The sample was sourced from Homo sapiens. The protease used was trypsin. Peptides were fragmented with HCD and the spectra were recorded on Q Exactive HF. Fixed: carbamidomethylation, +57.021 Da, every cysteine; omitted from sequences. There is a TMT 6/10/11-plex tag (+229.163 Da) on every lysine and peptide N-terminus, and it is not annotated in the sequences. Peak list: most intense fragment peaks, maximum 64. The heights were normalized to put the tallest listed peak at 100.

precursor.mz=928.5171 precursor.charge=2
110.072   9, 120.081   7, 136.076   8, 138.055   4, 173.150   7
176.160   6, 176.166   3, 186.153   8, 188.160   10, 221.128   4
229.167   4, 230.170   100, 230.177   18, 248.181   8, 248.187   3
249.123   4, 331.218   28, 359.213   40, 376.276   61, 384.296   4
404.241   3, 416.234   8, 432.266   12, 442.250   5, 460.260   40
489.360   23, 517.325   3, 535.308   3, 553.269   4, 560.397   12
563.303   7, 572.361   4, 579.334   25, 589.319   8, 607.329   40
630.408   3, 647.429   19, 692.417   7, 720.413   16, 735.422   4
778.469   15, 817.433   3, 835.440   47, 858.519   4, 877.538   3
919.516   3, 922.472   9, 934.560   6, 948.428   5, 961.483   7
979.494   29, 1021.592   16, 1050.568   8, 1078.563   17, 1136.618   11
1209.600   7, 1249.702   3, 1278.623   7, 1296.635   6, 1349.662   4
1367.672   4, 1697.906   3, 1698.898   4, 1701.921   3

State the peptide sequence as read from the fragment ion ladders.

Neutral mass 1855.020 Da (precursor m/z 928.5171, 2+).

The y-ion series, read from the C-terminus, with a start of 19.018 (water plus a proton):
y1 376.276: +357.258 = K(+229.16)
y2 489.360: +113.084 = L/I
y3 560.397: +71.037 = A
y4 647.429: +87.032 = S
y5 778.469: +131.040 = M
y6 877.538: +99.069 = V
y7 934.560: +57.022 = G
y8 1021.592: +87.032 = S
y9 1136.618: +115.026 = D
y10 1249.702: +113.084 = L/I
Step from the final y ion to the whole peptide (MH+): 606.32 = a gap, left open

b ladder, read from the N-terminal end, beginning with a proton (1.007):
b1 359.213: +358.206 = E with the terminal +229.16
b2 460.260: +101.047 = T
b3 607.329: +147.069 = F
b4 720.413: +113.084 = L/I
b5 835.440: +115.027 = D
b6 922.472: +87.032 = S
b7 979.494: +57.022 = G
b8 1078.563: +99.069 = V
b9 1209.600: +131.037 = M
b10 1296.635: +87.035 = S
b11 1367.672: +71.037 = A
MH+ less water exceeds the last b ion by 470.34, corresponding to a mass that would fit K(+229.16) + L/I

ETFIDSGVMSAIK, calculated mass 1855.017 Da, is the peptide that was matched. The steps do not tell L from I, so the letters chosen there are not shown by the ladders.

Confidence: confident, 99%
Peak identities: 120.081 is imm. F, 221.128 is int TF-CO, 230.170 is cleaved tag, 249.123 is int TF, 331.218 is a1+, 359.213 is b1+, 376.276 is y1+, 432.266 is a2+, 442.250 is b2-H2O+, 460.260 is b2+, 489.360 is y2+, 560.397 is y3+, 579.334 is a3+, 589.319 is b3-H2O+, 607.329 is b3+, 630.408 is y4-NH3+, 647.429 is y4+, 692.417 is a4+, 720.413 is b4+, 778.469 is y5+, 817.433 is b5-H2O+, 835.440 is b5+, 877.538 is y6+, 919.516 is precursor-H2O++, 922.472 is b6+, 934.560 is y7+, 961.483 is b7-H2O+, 979.494 is b7+, 1021.592 is y8+, 1050.568 is a8+, 1078.563 is b8+, 1136.618 is y9+, 1209.600 is b9+, 1249.702 is y10+, 1278.623 is b10-H2O+, 1296.635 is b10+, 1349.662 is b11-H2O+, 1367.672 is b11+